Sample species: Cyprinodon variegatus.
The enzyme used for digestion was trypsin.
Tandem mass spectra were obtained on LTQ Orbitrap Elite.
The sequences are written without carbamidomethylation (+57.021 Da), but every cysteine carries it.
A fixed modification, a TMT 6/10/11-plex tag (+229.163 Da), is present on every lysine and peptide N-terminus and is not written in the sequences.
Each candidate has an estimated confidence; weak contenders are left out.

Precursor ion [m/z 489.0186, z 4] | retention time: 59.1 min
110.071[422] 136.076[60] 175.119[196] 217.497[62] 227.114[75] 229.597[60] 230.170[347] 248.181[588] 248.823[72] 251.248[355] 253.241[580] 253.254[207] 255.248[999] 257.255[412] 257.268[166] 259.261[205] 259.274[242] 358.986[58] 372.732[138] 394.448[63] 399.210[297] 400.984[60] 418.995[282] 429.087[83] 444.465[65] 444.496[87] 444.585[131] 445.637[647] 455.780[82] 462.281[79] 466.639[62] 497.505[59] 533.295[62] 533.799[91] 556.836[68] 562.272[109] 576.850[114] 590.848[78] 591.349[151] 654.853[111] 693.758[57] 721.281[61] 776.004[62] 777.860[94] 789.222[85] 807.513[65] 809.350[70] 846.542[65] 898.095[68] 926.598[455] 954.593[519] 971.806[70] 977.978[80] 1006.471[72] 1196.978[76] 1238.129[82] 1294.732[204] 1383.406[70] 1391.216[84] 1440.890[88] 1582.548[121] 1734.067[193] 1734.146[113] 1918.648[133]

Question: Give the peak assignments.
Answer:
| m/z | ion |
|---|---|
| 175.119 | y1+ |
| 399.210 | y3+ |
| 562.272 | y4+ |
| 372.732 | b5++ |
| 954.593 | b7+ |
| 590.848 | b9++ |
| 1294.732 | b10+ |
| 926.598 | a7+ |
| 110.071 | imm(H) |
| 136.076 | imm(Y) |
| 230.170 | whole tag |

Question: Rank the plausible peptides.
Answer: VATSRPLPENPYHSR
How sure: 99%

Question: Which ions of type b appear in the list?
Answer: b5, b7, b9 and b10.

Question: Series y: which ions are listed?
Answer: y1, y3 and y4.

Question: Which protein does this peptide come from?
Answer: NADH dehydrogenase [ubiquinone] 1 alpha subcomplex subunit 8 (A0A3Q2CWZ3), residues 131 to 145.

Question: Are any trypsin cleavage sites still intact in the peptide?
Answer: No.